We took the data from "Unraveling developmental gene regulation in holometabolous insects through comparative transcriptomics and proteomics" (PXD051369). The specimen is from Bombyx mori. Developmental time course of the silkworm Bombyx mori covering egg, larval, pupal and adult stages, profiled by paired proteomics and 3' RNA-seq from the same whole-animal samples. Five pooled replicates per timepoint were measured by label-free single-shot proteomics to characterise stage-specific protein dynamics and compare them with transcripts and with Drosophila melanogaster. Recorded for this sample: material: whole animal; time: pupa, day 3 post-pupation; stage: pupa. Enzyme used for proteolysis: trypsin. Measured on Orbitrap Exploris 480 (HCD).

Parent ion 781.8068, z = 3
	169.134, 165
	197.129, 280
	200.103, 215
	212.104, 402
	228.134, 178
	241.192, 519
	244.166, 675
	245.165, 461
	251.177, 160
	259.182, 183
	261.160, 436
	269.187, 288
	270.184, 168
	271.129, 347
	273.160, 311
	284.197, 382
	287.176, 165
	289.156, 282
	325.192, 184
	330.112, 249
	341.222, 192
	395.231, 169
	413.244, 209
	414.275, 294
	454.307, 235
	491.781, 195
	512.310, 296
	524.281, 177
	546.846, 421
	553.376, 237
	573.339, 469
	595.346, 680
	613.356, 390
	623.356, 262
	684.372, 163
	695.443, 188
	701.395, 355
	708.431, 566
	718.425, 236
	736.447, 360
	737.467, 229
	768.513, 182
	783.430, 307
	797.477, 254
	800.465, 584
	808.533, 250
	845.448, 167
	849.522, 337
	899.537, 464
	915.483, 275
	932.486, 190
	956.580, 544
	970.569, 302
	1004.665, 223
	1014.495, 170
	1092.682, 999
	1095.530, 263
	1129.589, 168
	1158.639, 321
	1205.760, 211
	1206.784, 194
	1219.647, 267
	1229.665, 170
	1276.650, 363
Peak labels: 244.166 y2; 1092.682 y10; 546.846 y10++; 1205.760 y11; 269.187 b2; 413.244 b4; 512.310 b5; 613.356 b6; 797.477 b8; 251.177 b2-H2O; 395.231 b4-H2O; 595.346 b6-H2O; 708.431 b7-H2O; 241.192 a2; 270.184 int(GVL); 284.197 int(AVL); 524.281 int(PNIQA); 623.356 int(PNIQAV)
Candidate: (ac)-LLSGVTIAQGGVLPNIQAVLLPK
How sure: 0.40
Measured neutral mass: 2342.399 Da